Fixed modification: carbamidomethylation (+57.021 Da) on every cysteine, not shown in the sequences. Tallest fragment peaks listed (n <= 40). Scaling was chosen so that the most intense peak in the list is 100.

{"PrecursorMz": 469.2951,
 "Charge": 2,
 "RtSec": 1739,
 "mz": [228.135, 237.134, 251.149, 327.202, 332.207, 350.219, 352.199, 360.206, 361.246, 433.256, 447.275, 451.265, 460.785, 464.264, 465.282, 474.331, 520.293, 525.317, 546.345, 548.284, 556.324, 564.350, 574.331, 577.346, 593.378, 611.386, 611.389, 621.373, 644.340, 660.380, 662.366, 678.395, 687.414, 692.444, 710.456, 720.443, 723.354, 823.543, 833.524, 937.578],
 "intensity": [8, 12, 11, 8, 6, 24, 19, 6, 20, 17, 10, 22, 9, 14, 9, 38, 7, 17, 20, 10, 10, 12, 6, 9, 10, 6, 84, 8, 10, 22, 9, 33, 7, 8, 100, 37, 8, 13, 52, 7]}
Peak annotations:
361.246 → y3
474.331 → y4
611.389 → y5
710.456 → y6
823.543 → y7
228.135 → b2
327.202 → b3
464.264 → b4
577.346 → b5
678.395 → b6
593.378 → y5-H2O
692.444 → y6-H2O
660.380 → b6-H2O
460.785 → parent-NH3++
237.134 → int VH
251.149 → int HL
350.219 → int LVH
352.199 → int HLT
451.265 → int VHLT
465.282 → int HLTI
Call: NLVHLTIK
Match probability: 0.99
Theoretical neutral mass: 936.5757 Da; Mass error: -0.0 ppm; Explained intensity: 64%; Backbone bonds with an ion: 6 of 7; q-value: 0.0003; Measured neutral mass: 936.576 Da; Order taken from the database: I7-K8

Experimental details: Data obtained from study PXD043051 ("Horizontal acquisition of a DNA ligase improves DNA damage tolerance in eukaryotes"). Biological source: Adineta vaga. Sample details: material: whole animal soluble protein extract. Digested with trypsin. Instrument for these spectra: timsTOF Pro.